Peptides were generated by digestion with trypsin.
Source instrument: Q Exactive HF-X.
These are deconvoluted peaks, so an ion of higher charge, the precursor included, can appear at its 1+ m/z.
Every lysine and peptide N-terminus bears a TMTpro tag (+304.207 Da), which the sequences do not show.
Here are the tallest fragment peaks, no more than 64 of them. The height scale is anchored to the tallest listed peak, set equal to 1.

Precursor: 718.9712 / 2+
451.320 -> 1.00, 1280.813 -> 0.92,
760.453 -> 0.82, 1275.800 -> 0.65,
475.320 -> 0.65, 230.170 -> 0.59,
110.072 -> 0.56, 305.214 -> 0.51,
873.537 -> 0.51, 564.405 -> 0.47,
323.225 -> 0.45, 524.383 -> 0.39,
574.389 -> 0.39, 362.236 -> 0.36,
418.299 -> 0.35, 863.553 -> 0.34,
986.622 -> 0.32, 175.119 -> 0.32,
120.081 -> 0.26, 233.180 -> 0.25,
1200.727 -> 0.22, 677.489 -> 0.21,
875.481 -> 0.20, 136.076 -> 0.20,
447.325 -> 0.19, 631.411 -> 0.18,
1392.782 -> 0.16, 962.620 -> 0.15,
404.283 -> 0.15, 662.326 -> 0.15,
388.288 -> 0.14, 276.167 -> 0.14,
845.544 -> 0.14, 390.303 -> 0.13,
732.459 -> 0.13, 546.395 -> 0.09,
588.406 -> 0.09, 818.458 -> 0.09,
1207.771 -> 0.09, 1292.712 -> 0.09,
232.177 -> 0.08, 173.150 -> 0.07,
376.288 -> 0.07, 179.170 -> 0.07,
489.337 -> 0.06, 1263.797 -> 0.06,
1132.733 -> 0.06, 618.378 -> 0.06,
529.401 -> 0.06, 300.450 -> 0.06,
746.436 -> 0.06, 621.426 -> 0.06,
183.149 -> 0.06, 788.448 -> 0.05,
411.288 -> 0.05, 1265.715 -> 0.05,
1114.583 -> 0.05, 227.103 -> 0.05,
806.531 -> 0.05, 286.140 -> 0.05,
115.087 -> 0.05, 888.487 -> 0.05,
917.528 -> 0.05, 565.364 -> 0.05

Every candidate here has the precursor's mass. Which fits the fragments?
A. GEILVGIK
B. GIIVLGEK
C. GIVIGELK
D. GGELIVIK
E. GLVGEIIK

Answer: E

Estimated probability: 0.99
Fragment assignments:
451.320 → y1
564.405 → y2
677.489 → y3
806.531 → y4
863.553 → y5
962.620 → y6
362.236 → b1
475.320 → b2
574.389 → b3
631.411 → b4
760.453 → b5
873.537 → b6
986.622 → b7
845.544 → y5-H2O
447.325 → a2
546.395 → a3
732.459 → a5
286.140 → VGE internal
305.214 → intact tag